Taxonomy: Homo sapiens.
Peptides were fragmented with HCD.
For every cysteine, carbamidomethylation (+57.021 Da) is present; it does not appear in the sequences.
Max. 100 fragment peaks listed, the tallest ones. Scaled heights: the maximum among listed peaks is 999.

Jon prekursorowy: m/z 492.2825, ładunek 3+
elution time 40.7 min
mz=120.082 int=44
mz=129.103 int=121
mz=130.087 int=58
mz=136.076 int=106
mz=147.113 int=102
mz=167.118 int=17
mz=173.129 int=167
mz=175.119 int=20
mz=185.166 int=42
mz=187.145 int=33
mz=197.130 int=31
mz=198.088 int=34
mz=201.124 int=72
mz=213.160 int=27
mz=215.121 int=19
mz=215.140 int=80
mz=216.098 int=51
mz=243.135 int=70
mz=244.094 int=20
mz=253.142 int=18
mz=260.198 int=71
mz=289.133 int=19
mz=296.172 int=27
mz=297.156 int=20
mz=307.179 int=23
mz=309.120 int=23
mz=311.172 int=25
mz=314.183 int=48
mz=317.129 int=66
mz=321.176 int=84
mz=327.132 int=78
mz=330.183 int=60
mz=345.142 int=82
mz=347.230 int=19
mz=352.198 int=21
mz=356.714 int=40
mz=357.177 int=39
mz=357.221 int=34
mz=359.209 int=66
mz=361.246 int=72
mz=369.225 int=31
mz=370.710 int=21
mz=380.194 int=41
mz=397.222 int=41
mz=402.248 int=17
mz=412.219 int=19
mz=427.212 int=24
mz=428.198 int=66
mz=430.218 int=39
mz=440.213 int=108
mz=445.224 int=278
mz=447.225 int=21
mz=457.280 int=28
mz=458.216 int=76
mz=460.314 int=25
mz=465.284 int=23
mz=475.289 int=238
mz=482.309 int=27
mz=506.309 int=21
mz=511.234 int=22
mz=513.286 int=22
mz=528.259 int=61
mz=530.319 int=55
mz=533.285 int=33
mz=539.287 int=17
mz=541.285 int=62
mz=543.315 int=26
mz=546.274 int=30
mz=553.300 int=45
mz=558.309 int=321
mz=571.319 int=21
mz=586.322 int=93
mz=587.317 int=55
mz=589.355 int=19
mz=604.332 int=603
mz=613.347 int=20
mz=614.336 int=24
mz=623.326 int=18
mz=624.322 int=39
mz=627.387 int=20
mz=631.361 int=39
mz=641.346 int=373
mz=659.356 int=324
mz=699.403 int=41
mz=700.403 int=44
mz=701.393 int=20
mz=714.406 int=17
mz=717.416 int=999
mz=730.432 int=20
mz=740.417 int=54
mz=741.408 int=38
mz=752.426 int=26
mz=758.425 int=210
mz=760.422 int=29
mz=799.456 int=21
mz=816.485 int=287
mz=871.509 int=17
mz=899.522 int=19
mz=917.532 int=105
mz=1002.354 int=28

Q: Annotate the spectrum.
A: y1 +K 147.113; y2 +I 260.198; y3 +T 361.246; y4 +N 475.289; y5 +E 604.332; y6 +L 717.416; y6(2+) 359.209; y7 +V 816.485; y8 +T 917.532; b3 +KNA 314.183; b4 +M 445.224; b5 +I 558.309; b6 +T 659.356; b6(2+) 330.183; b7 +V 758.425; b8 +L 871.509; y1-18 129.103; y1-17 130.087; y4-18 457.280; y5-18 586.322; y6-18 699.403; y7-17 799.456; y8-18 899.522; b3-18 296.172; b3-17 297.156; b4-18 427.212; b4-17 428.198; b5-17 541.285; b6-18 641.346; b6-18(2+) 321.176; b7-18 740.417; b7-18(2+) 370.710; a6 631.361; a7 730.432; internal TV-28 173.129; internal VL-28 185.166; internal IT-28 187.145; internal IT-18 197.130; internal NT-18 198.088; internal TV 201.124; internal VL 213.160; internal IT 215.140; internal NT 216.098; internal LE 243.135; internal EN 244.094; internal NAM 317.129; internal ENT-18 327.132; internal ENT 345.142; internal LEN 357.177

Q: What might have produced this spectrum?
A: KNAMITVLENTIK, near certain

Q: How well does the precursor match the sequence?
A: The deviation from the calculated m/z of 492.2814 is +2.1 ppm.